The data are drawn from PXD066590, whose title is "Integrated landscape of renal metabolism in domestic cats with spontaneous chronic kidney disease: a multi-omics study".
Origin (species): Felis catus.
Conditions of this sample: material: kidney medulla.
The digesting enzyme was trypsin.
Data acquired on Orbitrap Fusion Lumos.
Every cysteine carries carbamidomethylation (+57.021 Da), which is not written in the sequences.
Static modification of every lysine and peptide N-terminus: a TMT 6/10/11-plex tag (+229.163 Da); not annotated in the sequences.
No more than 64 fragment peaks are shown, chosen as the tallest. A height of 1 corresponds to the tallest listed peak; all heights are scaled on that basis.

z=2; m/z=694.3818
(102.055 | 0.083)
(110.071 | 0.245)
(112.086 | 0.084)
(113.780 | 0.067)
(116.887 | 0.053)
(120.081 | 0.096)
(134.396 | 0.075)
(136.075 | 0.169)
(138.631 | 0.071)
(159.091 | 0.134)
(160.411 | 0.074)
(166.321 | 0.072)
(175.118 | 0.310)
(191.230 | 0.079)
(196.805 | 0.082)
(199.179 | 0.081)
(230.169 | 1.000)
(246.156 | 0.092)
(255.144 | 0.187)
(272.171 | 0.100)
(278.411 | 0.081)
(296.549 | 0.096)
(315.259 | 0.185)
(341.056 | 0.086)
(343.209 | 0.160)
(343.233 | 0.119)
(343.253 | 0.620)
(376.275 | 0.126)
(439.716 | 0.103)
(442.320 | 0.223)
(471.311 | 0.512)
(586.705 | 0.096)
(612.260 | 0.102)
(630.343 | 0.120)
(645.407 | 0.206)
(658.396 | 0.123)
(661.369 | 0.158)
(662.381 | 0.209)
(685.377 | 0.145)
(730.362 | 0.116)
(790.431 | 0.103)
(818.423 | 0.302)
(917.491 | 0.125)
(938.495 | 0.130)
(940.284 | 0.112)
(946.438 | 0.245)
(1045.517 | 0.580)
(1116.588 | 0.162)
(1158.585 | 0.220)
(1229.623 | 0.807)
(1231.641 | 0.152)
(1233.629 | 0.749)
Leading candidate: LVSECVQAPR (confidence 99%)
Matched intensity: 47%
Cleavages seen: 8 of 9
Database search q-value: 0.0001
Protein: D-aspartate oxidase (DDO, A0ABI7VYI5)
Precursor neutral mass: 1386.749 Da
Order not shown by the fragments: S3-E4
Assigned peaks: 175.118 y1, 272.171 y2, 343.209 y3, 730.362 y6, 946.438 y8, 1045.517 y9, 343.253 b1, 442.320 b2, 658.396 b4, 818.423 b5, 917.491 b6, 1116.588 b8, 255.144 y2-17, 315.259 a1, 790.431 a5, 685.377 precursor-18^2+, 102.055 immonium E, 112.086 immonium R-17, 230.169 cleaved tag